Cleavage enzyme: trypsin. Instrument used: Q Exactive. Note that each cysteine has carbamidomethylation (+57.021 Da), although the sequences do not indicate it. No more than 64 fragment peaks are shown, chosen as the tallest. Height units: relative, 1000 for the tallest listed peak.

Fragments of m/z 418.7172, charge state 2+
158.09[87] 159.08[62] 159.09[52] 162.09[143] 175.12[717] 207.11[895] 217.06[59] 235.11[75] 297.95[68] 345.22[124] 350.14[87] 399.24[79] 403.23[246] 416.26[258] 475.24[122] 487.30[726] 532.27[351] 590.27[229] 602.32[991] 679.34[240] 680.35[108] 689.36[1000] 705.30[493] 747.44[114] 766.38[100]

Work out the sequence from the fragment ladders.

The 2+ precursor at m/z 418.7172 corresponds to a neutral mass of 835.420 Da.

y series, reading in from the C-terminus, initial value water plus a proton (19.018):
y1 175.12: +156.10 = R
y3 345.22: +170.10 = tentatively A + V, or G + L/I, order unknown
y4 416.26: +71.04 = A
y5 487.30: +71.04 = A
y6 602.32: +115.02 = D
y7 689.36: +87.04 = S
The whole peptide (MH+) lies 147.07 above the last y ion, matching F

Take a proton (1.007) as the start and read the b series from the N-terminus:
b2 235.11: +234.10 = tentatively A + Y, or F + S, or H + P, order unknown
b3 350.14: +115.03 = D

These singly charged ions give only part of the sequence: FSDAA{170.10}R.

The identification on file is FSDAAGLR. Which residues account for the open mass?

The gap of 170.10 is GL, calculated 170.106.
Its calculated mass is 835.419 Da, and the precursor gives 835.420.

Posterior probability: 99%
Peaks accounted for: 158.09 y(1)-NH3, 175.12 y(1), 207.11 a(2), 235.11 b(2), 345.22 y(3), 350.14 b(3), 399.24 y(4)-NH3, 416.26 y(4), 487.30 y(5), 602.32 y(6), 689.36 y(7)